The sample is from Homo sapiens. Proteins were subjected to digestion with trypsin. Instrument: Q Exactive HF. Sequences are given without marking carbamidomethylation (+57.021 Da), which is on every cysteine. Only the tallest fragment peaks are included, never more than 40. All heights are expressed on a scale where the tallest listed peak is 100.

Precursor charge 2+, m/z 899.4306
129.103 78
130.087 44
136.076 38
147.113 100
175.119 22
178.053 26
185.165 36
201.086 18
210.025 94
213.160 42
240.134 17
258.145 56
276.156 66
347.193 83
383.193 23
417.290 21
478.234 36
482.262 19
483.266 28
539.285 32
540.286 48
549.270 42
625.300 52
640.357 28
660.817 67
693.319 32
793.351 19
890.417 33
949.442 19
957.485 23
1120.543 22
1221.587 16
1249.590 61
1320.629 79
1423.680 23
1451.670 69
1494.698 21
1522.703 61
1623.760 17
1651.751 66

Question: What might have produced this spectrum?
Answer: VLAEMREQYEAMAEK
Posterior probability: 99%

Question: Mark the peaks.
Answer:
m/z 129.103: y1-H2O
m/z 130.087: y1-NH3
m/z 136.076: imm(Y)
m/z 147.113: y1
m/z 185.165: a2
m/z 201.086: internal-AE
m/z 213.160: b2
m/z 258.145: y2-H2O
m/z 276.156: y2
m/z 347.193: y3
m/z 478.234: y4
m/z 549.270: y5
m/z 625.300: b10(2+)
m/z 660.817: b11(2+)
m/z 693.319: y11(2+)
m/z 793.351: y13(2+)
m/z 890.417: precursor-H2O(2+)
m/z 957.485: b8
m/z 1120.543: b9
m/z 1221.587: a10
m/z 1249.590: b10
m/z 1320.629: b11
m/z 1423.680: a12
m/z 1451.670: b12
m/z 1522.703: b13
m/z 1623.760: a14
m/z 1651.751: b14

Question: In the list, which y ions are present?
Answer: y1, y2, y3, y4, y5, y11 and y13.

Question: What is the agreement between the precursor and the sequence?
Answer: Theory gives m/z 899.4291; the error is then +1.6 ppm.

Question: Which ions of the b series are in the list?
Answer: b2, b8, b9, b10, b11, b12, b13 and b14.

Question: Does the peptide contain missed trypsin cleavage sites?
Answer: Missed cleavage count: 1; located after R6.